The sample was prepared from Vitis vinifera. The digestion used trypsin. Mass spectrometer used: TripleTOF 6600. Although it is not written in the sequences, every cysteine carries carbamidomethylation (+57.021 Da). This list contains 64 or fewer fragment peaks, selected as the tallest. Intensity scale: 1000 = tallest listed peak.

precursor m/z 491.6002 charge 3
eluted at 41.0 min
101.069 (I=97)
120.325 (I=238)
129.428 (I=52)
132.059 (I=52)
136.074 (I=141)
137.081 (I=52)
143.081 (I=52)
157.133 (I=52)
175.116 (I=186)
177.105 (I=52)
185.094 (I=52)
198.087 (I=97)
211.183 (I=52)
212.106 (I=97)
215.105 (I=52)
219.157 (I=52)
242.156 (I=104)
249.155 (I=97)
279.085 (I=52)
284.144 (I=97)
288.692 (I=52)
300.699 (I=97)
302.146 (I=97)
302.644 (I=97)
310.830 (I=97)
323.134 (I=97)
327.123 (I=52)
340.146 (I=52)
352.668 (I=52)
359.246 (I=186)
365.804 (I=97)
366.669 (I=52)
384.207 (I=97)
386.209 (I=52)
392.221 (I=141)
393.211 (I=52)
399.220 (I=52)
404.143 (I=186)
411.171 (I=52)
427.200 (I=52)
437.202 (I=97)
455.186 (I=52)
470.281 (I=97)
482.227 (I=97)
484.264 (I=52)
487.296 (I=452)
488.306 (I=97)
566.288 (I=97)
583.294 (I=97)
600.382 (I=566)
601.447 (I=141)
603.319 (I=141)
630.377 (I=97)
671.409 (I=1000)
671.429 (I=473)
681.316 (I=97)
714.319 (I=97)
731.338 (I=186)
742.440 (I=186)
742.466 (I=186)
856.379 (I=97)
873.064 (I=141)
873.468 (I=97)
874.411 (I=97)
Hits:
1. LYDPNQAALQALR (0.99)
Modifications: none
Formula: C65H105N19O20
Precursor mass error: +0.3 ppm
Neutral mass: 1471.779 Da
Order taken from the database: L1-Q6, A11-L12
Matched peaks:
| m/z | ion |
|---|---|
| 101.069 | Imm-Q |
| 136.074 | Imm-Y |
| 175.116 | y1 |
| 249.155 | a2 |
| 300.699 | y5²⁺ |
| 359.246 | y3 |
| 455.186 | int(DPNQ) |
| 470.281 | y4-NH3 |
| 484.264 | y9-NH3²⁺ |
| 487.296 | y4 |
| 488.306 | y4 isotope |
| 600.382 | y5 |
| 671.429 | y6 |
| 714.319 | b6-NH3 |
| 731.338 | b6 |
| 742.466 | y7 |
| 856.379 | b8-NH3 |